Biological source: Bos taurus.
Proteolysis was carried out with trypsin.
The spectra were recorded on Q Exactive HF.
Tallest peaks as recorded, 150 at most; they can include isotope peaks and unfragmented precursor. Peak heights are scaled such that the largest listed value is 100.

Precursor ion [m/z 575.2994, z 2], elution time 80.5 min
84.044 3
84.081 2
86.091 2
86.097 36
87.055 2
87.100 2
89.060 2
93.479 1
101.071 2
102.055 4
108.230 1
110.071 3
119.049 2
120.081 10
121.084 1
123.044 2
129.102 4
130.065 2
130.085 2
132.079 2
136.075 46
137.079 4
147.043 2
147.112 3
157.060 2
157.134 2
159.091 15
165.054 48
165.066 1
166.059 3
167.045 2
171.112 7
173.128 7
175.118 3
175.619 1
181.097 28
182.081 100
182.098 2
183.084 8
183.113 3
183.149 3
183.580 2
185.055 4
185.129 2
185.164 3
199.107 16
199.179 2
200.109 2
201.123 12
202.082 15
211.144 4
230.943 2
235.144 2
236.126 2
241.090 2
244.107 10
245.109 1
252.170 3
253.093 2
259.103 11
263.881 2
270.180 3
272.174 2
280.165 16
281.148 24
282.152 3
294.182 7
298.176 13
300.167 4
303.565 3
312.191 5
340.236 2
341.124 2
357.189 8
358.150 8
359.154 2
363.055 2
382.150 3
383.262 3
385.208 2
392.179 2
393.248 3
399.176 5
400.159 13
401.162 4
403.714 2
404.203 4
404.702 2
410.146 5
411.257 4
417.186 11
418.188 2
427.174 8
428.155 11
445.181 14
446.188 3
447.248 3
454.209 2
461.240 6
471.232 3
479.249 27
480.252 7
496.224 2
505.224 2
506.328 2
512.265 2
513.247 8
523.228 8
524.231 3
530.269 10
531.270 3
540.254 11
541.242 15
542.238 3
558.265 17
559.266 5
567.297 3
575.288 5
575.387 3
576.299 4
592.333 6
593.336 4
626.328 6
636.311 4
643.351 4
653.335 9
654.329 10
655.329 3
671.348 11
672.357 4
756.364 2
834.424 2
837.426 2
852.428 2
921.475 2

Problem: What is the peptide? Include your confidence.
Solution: SNGWILPTVY
ID confidence: 99%

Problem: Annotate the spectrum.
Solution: y1 (182.081), y2 (281.148), y4 (479.249), y5 (592.333), b2 (202.082), b3 (259.103), b4 (445.181), b5 (558.265), b6 (671.348), y4-H2O (461.240), b2-NH3 (185.055), b3-H2O (241.090), b4-H2O (427.174), b4-NH3 (428.155), b5-H2O (540.254), b5-NH3 (541.242), b6-H2O (653.335), b6-NH3 (654.329), b8-NH3 (852.428), a4 (417.186), a5 (530.269), a6 (643.351), int. PT-CO (171.112), int. TV-CO (173.128), int. PT-H2O (181.097), int. TV-H2O (183.113), int. LP-CO (183.149), int. PT (199.107), int. TV (201.123), int. LP (211.144), int. GW (244.107), int. WI-CO (272.174), int. PTV-H2O (280.165), int. LPT-H2O (294.182), int. PTV (298.176), int. WI (300.167), int. LPT (312.191), int. GWI (357.189), int. NGW (358.150), int. LPTV (411.257), int. NGWI (471.232), immonium L/I (86.097), immonium N (87.055), immonium Y (136.075), immonium W (159.091), immonium L/I iso1 (87.100), immonium Y iso1 (137.079), int. PT-H2O iso1 (182.098), y1 iso1 (183.084), int. PT iso1 (200.109), int. GW iso1 (245.109), y2 iso1 (282.152), int. NGW iso1 (359.154), a4 iso1 (418.188), b4 iso1 (446.188), y4 iso1 (480.252), a5 iso1 (531.270), b5 iso1 (559.266), y5 iso1 (593.336), b6-NH3 iso1 (655.329), b6 iso1 (672.357)